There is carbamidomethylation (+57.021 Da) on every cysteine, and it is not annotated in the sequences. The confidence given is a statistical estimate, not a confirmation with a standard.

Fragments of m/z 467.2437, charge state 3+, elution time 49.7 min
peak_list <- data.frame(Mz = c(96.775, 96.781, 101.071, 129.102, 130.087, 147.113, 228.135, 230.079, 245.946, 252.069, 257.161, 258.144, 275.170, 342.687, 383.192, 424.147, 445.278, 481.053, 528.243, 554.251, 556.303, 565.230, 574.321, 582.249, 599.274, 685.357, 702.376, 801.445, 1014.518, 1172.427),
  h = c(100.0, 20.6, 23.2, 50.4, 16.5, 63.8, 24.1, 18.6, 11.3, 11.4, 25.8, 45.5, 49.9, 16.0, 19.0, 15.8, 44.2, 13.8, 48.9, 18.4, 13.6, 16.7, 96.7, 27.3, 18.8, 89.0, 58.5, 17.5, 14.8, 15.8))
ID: LNDNAAVQEAVQK (near certain, 99%)
Elemental formula: C58H98N18O22
Mass error: -0.7 ppm
Backbone bonds with an ion: 8 of 12
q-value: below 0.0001
Source protein: Foldase protein PrsA (prsA, P24327)
Protein positions: 245-257
Organism: Bacillus subtilis
Precursor neutral mass: 1398.709 Da
Residues whose order the peaks leave open: L1-N2, D3-A5, A10-V11
Peak assignments: 147.113 y1, 275.170 y2, 445.278 y4, 574.321 y5, 702.376 y6, 801.445 y7, 228.135 b2, 528.243 b5, 599.274 b6, 129.102 y1-H2O, 130.087 y1-NH3, 257.161 y2-H2O, 258.144 y2-NH3, 556.303 y5-H2O, 685.357 y6-NH3, 342.687 y6-H2O^2, 582.249 b6-NH3, 230.079 int. ND, 101.071 Q immonium

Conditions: The study's record names Escherichia coli and Bacillus subtilis subsp. subtilis 6051-HGW. Sample conditions: strain: ATCC 6051; material: cells; medium: Bacillus minimal medium with glucose; treatment: glucose-2-13C labeling; dose: 0% 13C2 glucose (natural abundance). Proteolysis was carried out with trypsin. Tandem mass spectra were obtained on Q Exactive Plus by means of HCD fragmentation.